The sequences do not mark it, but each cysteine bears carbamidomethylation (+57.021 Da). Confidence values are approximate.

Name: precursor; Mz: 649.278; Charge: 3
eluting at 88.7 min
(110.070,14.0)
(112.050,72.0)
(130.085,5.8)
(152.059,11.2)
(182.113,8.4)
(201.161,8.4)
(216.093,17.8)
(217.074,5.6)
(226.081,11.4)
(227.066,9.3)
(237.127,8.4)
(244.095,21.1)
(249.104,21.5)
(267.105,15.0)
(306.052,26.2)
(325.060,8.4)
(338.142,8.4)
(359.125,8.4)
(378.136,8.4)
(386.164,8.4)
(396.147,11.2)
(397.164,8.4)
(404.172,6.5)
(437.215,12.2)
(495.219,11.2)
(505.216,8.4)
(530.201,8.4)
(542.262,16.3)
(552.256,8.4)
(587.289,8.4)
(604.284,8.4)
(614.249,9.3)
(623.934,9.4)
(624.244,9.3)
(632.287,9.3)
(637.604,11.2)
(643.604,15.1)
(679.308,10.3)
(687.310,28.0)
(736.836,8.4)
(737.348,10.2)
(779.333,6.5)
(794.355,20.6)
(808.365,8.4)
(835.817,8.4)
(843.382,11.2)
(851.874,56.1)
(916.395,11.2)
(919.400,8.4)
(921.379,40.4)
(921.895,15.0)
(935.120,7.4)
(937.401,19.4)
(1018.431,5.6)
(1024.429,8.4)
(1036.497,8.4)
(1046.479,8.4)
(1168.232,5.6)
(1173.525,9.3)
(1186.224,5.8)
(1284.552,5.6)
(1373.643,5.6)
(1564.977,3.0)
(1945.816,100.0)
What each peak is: H immonium 110.07; y1-NH3 130.09; b2-H2O 226.08; b2-NH3 227.07; b2 244.10; b3 359.13; internal-EHH 404.17; internal-VAEH 437.22; internal-EHVE 495.22; b9(2+) 505.22; y4 542.26; p-NH3(3+) 643.60; y5 679.31; y11(2+) 687.31; y12(2+) 736.84; y13(2+) 794.36; y6 808.37; y14(2+) 851.87; y15(2+) 916.40; y7-H2O 919.40; y7 937.40; y9 1173.53; y10-H2O 1284.55; p 1945.82
Assignment: NEDDVAEHVEEHHEEK
Probability correct: 0.99
Modifications: none; Chemical formula: C79H116N24O34; Intensity explained: 47%; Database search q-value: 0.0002; Order taken from the database: A6-E7, H8-V9, H13-K16

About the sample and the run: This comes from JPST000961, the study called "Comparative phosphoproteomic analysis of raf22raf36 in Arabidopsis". Organism of origin: Arabidopsis thaliana. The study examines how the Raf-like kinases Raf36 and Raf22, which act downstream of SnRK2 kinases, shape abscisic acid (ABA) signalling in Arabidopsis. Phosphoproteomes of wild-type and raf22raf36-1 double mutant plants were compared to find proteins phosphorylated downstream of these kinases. Protease: trypsin. The mass spectrometer was TripleTOF 5600.